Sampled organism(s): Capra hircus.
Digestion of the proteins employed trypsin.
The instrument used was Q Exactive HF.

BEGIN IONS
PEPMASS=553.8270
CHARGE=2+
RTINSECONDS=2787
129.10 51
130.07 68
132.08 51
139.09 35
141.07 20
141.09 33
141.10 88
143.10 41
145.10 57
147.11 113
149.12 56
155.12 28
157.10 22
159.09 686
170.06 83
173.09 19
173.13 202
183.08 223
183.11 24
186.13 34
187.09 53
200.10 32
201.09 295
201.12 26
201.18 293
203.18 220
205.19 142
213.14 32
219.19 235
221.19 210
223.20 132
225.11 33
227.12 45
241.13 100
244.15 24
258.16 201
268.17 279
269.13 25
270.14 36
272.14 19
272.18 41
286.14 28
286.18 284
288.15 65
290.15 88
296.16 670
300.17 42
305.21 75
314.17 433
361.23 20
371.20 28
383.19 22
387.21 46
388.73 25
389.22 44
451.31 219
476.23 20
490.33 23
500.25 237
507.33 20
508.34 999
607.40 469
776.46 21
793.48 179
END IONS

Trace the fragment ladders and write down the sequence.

The neutral mass is 1105.639 Da for the 2+ precursor at m/z 553.8270.

y ions: C-terminus first, starting mass water plus a proton (19.018):
y1 451.31: +432.29 = K(+304.21)
y2 508.34: +57.03 = G
y3 607.40: +99.06 = V
y4 793.48: +186.08 = W
Between the last y ion and the whole peptide (MH+): 313.17 = an unresolved gap

Beginning at a proton (1.007), read the b ions from the N-terminus:
b2 201.09: +200.08 = a gap (could be A + E, in either order)
b3 314.17: +113.08 = L/I
b4 500.25: +186.08 = W
Taking water and the last b ion from MH+ leaves 588.39 = a gap (could be K(+304.21) + R, in either order)

These singly charged ions give only part of the sequence: [gap 200.08]LWVGK[+304.2054]. I and L are not distinguished.

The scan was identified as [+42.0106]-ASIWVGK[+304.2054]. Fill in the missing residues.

- [+42.0106]-AS: calculated 200.080, observed 200.08
The whole peptide comes to 1105.644 Da, against 1105.639 measured.

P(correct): 99%
Interpreted peaks:
| m/z | ion |
|---|---|
| 451.31 | y1 |
| 508.34 | y2 |
| 607.40 | y3 |
| 793.48 | y4 |
| 201.09 | b2 |
| 314.17 | b3 |
| 500.25 | b4 |
| 776.46 | y4-NH3 |
| 388.73 | y4-NH3(2+) |
| 183.08 | b2-H2O |
| 296.16 | b3-H2O |
| 173.09 | a2 |
| 286.18 | a3 |
| 129.10 | int. VG-CO |
| 157.10 | int. VG |
| 300.17 | int. IW |
| 159.09 | immonium W |
| 305.21 | whole tag |